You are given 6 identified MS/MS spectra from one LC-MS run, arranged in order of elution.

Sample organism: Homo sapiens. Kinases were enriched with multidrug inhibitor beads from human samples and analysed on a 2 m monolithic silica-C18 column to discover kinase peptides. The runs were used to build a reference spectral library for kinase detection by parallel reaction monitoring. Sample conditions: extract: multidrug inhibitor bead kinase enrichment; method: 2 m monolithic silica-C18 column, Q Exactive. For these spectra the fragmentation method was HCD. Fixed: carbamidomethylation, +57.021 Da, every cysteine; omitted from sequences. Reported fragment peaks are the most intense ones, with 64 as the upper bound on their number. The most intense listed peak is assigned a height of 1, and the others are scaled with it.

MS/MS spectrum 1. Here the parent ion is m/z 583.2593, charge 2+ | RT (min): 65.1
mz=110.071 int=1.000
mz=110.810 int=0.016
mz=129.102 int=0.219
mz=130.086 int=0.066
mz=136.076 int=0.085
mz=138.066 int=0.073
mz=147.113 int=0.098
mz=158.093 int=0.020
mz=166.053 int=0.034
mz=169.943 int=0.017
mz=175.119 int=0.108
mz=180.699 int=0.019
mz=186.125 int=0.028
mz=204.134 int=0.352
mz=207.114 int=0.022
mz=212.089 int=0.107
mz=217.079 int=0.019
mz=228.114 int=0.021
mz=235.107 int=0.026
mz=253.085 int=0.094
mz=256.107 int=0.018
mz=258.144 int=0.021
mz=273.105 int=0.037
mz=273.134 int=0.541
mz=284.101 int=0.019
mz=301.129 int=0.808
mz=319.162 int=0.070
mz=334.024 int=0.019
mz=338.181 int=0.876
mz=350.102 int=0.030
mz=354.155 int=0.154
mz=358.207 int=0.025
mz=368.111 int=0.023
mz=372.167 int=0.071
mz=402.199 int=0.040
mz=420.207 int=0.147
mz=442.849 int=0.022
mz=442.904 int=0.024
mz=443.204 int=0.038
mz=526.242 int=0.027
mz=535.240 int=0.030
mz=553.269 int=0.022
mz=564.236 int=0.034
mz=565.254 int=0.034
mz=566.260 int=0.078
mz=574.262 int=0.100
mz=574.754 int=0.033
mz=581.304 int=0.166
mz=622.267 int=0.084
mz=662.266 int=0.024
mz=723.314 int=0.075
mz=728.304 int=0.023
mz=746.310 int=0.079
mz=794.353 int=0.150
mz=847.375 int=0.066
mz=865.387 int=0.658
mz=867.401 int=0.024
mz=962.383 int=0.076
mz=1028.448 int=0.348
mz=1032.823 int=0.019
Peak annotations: {"147.113": "y1", "204.134": "y2", "319.162": "y3", "420.207": "y4", "535.240": "y5", "622.267": "y6", "723.314": "y7", "794.353": "y8", "865.387": "y9", "1028.448": "y10", "301.129": "b2", "372.167": "b3", "443.204": "b4", "746.310": "b7", "962.383": "b9", "129.102": "y1-H2O", "130.086": "y1-NH3", "186.125": "y2-H2O", "402.199": "y4-H2O", "847.375": "y9-H2O", "354.155": "b3-H2O", "526.242": "b5-H2O", "728.304": "b7-H2O", "273.134": "a2", "207.114": "internal YA-CO", "235.107": "internal YA", "110.071": "immonium H", "136.076": "immonium Y"}
First choice: HYAATSDTDGK
Conf.: high, 99%

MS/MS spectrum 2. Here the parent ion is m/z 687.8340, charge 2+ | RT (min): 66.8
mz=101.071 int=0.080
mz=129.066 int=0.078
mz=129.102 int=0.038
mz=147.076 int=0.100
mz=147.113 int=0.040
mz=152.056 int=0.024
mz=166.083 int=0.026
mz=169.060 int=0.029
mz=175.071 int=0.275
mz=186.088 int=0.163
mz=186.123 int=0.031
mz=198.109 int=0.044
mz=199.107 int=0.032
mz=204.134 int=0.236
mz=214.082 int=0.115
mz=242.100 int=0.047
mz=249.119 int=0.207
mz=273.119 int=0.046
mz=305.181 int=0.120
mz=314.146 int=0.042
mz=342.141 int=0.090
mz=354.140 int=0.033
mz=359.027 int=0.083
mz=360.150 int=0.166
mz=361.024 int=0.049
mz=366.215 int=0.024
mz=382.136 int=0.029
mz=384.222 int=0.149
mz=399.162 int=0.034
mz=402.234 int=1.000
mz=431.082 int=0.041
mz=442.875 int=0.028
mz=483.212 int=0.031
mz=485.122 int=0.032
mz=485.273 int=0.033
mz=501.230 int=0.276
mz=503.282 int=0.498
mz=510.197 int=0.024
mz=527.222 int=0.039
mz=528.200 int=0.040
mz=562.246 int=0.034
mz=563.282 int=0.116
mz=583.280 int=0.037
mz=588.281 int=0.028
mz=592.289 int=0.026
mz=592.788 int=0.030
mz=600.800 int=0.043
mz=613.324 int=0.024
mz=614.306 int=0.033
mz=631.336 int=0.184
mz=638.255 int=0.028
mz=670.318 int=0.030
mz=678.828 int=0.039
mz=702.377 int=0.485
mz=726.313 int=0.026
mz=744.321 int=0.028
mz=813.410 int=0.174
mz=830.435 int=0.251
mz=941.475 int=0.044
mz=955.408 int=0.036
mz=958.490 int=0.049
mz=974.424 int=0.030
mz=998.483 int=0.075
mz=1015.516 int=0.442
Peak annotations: {"147.113": "y1", "204.134": "y2", "305.181": "y3", "402.234": "y4", "503.282": "y5", "631.336": "y6", "702.377": "y7", "830.435": "y8", "958.490": "y9", "1015.516": "y10", "600.800": "y12²⁺", "175.071": "b2", "360.150": "b4", "744.321": "b8", "129.102": "y1-H2O", "186.123": "y2-H2O", "384.222": "y4-H2O", "485.273": "y5-H2O", "613.324": "y6-H2O", "813.410": "y8-NH3", "941.475": "y9-NH3", "998.483": "y10-NH3", "563.282": "y11-H2O²⁺", "592.289": "y12-NH3²⁺", "214.082": "b3-H2O", "342.141": "b4-H2O", "399.162": "b5-H2O", "527.222": "b6-H2O", "528.200": "b6-NH3", "726.313": "b8-H2O", "147.076": "a2", "678.828": "p-H2O²⁺", "186.088": "internal GQ", "199.107": "internal TP", "273.119": "internal SGQ", "314.146": "internal QGQ", "101.071": "immonium Q", "592.788": "y12-NH3²⁺ isotope"}
First choice: SSGQGQQAQTPTGK
Conf.: high, 99%

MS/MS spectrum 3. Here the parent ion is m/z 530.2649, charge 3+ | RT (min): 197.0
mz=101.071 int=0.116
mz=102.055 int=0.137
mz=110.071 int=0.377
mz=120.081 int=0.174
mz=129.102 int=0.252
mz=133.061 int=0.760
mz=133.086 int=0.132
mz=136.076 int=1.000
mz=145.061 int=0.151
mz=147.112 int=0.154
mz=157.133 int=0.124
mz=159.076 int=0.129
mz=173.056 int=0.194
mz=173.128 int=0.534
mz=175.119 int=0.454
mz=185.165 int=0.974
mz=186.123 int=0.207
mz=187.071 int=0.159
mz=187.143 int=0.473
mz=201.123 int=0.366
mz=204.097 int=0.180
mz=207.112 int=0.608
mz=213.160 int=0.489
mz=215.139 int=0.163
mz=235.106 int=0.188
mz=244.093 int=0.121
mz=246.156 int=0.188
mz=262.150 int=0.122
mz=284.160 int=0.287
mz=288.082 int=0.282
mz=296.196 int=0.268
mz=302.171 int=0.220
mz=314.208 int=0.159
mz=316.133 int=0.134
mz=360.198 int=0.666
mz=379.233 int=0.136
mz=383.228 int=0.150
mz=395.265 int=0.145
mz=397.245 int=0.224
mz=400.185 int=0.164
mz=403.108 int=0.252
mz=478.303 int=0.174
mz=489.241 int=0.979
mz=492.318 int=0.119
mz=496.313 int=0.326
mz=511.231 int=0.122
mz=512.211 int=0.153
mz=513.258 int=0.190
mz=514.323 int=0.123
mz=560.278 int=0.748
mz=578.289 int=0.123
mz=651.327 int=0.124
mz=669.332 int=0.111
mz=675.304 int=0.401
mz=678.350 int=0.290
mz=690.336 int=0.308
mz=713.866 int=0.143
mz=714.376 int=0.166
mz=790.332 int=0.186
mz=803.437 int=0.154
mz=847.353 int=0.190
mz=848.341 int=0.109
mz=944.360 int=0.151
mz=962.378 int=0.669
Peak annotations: {"175.119": "y1", "246.156": "y2", "360.198": "y3", "489.241": "y4", "560.278": "y5", "675.304": "y6", "790.332": "y7", "847.353": "y8", "962.378": "y9", "213.160": "b2", "314.208": "b3", "514.323": "b5", "944.360": "y9-H2O", "296.196": "b3-H2O", "395.265": "b4-H2O", "496.313": "b5-H2O", "185.165": "a2", "284.160": "internal TVT-H2O", "288.082": "internal N[Deamidated]GD", "302.171": "internal TVT", "403.108": "internal N[Deamidated]GDD", "102.055": "immonium E"}
First choice: IVTVTIN[Deamidated]GDDAENAR
Conf.: high, 99%

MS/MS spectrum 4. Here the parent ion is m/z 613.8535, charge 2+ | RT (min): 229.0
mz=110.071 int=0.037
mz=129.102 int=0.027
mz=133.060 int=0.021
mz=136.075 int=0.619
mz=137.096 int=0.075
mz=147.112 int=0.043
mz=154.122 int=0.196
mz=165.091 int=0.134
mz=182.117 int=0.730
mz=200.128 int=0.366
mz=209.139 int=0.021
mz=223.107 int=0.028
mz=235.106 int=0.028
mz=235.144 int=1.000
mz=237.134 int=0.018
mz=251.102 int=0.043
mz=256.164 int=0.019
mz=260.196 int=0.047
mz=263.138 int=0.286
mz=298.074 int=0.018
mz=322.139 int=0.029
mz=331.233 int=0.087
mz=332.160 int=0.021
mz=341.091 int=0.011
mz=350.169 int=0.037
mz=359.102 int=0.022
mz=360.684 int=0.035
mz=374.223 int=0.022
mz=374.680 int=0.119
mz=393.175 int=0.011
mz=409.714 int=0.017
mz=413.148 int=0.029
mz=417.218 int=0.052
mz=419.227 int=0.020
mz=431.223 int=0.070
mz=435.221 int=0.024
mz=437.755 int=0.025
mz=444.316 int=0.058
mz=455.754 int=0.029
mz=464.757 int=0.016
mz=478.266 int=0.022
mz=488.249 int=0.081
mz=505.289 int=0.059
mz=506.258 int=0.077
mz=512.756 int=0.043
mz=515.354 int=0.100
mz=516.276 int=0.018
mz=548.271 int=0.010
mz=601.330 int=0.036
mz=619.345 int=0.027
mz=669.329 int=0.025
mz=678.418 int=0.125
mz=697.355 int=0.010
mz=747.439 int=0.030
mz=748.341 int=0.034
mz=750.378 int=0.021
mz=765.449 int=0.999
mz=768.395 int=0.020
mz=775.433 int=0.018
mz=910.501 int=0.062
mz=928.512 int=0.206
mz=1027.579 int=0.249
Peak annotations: {"147.112": "y1", "260.196": "y2", "331.233": "y3", "444.316": "y4", "515.354": "y5", "678.418": "y6", "765.449": "y7", "928.512": "y8", "464.757": "y8²⁺", "1027.579": "y9", "129.102": "y1-H2O", "747.439": "y7-H2O", "374.223": "y7-H2O²⁺", "910.501": "y8-H2O", "455.754": "y8-H2O²⁺", "505.289": "y9-H2O²⁺", "223.107": "internal YS-CO", "235.106": "internal YA", "235.144": "internal VY-CO", "251.102": "internal YS", "256.164": "internal ALA", "263.138": "internal VY", "322.139": "internal SYA", "332.160": "internal VYS-H2O", "350.169": "internal VYS", "419.227": "internal YALA", "435.221": "internal SYAL", "136.075": "immonium Y"}
First choice: [Carbamyl]-RVYSYALALK
Conf.: fairly high, 90%

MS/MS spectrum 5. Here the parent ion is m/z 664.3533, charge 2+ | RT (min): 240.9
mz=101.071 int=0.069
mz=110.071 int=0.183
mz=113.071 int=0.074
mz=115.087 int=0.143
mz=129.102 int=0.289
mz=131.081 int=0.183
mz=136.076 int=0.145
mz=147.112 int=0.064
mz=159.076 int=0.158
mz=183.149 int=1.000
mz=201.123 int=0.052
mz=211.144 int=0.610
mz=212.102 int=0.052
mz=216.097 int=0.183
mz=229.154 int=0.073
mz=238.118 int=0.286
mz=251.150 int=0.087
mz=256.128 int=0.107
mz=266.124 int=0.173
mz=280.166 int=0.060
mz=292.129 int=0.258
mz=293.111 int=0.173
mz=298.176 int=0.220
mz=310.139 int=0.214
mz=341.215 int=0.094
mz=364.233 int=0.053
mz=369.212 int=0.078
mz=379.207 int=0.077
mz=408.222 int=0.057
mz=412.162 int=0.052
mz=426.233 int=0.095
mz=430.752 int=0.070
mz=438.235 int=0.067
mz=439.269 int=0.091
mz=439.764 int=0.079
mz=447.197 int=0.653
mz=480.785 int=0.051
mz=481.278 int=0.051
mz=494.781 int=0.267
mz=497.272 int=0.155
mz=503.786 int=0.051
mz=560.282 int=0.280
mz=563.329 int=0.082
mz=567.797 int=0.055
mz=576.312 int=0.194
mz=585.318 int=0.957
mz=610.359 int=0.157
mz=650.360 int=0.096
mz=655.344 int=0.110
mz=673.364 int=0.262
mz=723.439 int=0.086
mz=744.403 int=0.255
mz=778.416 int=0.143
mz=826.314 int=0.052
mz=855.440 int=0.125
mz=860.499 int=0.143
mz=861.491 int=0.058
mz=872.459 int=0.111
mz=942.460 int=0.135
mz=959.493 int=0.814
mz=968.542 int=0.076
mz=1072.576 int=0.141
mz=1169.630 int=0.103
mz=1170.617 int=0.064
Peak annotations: {"310.139": "y2", "447.197": "y3", "560.282": "y4", "673.364": "y5", "744.403": "y6", "872.459": "y7", "959.493": "y8", "1072.576": "y9", "1169.630": "y10", "585.318": "y10²⁺", "159.076": "b2", "256.128": "b3", "369.212": "b4", "655.344": "b7", "292.129": "y2-H2O", "293.111": "y2-NH3", "855.440": "y7-NH3", "942.460": "y8-NH3", "576.312": "y10-H2O²⁺", "238.118": "b3-H2O", "438.235": "b5-H2O", "131.081": "a2", "341.215": "a4", "183.149": "internal PL-CO", "201.123": "internal LS", "211.144": "internal PL", "216.097": "internal SQ", "251.150": "internal IH", "266.124": "internal HQ", "280.166": "internal PLS-H2O", "298.176": "internal PLS", "364.233": "internal IIH", "379.207": "internal IHQ", "426.233": "internal PLSQ", "497.272": "internal PLSQA", "610.359": "internal PLSQAI", "101.071": "immonium Q", "110.071": "immonium H", "136.076": "immonium Y"}
First choice: GTPLSQAIIHQY
Conf.: high, 99%

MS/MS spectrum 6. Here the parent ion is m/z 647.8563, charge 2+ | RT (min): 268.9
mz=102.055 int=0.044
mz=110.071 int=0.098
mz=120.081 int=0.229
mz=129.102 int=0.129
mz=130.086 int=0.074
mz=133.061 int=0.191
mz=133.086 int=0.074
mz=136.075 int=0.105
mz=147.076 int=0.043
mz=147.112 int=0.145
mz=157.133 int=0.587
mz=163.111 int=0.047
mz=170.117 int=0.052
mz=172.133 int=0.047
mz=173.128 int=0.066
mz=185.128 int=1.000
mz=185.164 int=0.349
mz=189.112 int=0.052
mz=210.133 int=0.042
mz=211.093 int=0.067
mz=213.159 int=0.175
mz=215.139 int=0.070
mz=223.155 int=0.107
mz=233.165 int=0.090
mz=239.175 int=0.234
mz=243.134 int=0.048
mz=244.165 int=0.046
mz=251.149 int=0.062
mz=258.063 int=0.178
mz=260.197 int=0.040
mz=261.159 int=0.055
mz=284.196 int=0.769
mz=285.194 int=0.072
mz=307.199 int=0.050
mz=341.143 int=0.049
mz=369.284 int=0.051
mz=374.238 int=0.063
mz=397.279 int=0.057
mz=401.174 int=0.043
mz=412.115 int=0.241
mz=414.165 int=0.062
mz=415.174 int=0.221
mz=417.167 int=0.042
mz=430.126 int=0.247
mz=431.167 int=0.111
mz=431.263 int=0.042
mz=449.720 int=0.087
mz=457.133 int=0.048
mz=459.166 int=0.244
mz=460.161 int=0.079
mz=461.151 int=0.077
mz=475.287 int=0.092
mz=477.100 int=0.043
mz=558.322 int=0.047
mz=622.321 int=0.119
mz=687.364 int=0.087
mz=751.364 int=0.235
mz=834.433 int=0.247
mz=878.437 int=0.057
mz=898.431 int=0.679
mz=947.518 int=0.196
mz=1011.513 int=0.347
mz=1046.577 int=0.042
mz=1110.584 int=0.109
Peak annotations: {"147.112": "y1", "260.197": "y2", "374.238": "y3", "475.287": "y4", "622.321": "y5", "751.364": "y6", "898.431": "y7", "449.720": "y7²⁺", "1011.513": "y8", "1110.584": "y9", "185.128": "b2", "284.196": "b3", "397.279": "b4", "129.102": "y1-H2O", "130.086": "y1-NH3", "558.322": "y5-CH4SO", "687.364": "y6-CH4SO", "834.433": "y7-CH4SO", "947.518": "y8-CH4SO", "157.133": "a2", "369.284": "a4", "185.164": "internal LV-CO", "213.159": "internal LV", "233.165": "internal IF-CO", "261.159": "internal IF", "102.055": "immonium E", "120.081": "immonium F"}
First choice: ALVIFEM[Oxidation]TNLK
Conf.: high, 99%